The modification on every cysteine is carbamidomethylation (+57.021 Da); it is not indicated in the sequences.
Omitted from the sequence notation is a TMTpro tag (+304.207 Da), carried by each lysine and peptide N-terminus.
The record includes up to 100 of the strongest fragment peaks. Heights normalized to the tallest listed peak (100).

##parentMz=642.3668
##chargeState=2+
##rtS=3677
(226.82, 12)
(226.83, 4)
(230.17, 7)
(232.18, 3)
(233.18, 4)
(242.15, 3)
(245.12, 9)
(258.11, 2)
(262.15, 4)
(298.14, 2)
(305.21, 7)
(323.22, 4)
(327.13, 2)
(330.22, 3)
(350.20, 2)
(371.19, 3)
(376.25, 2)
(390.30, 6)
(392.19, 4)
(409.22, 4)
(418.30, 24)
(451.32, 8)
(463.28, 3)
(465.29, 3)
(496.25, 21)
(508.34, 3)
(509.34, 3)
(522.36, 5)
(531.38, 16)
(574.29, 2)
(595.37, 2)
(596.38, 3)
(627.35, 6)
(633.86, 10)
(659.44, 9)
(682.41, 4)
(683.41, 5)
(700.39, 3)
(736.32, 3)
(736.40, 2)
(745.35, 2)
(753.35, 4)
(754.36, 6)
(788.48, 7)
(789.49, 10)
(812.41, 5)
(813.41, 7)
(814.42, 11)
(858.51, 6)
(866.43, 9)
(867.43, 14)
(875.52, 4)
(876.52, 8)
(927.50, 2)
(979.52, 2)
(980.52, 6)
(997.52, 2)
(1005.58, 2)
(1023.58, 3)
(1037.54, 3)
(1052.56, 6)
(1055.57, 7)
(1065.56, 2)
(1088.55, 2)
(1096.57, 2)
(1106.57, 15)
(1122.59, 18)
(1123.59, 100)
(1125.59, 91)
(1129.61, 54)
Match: LIQESFSR [likely, 75%]; alternatively LLQESFSR [long shot, 20%]
Precursor neutral mass: 1282.719 Da
Peak annotations (first sequence):
y2-NH3 245.12
y2 262.15
tag ion 305.21
int. IQE 371.19
a1 390.30
y3-NH3 392.19
y3 409.22
b1 418.30
y4 496.25
b2 531.38
b3 659.44
y6-NH3 736.32
y6 753.35
b4 788.48
y7 866.43
b5 875.52

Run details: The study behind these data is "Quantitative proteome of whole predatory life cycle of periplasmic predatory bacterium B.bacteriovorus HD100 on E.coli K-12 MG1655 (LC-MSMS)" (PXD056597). The analysed material came from Bdellovibrio bacteriovorus HD100. The sample: strain: HD100 and K-12 MG1655; material: cell pellet; genotype: wild type; medium: Ca/HEPES buffer. The digesting enzyme was trypsin. The peptides were measured on Orbitrap Fusion Lumos.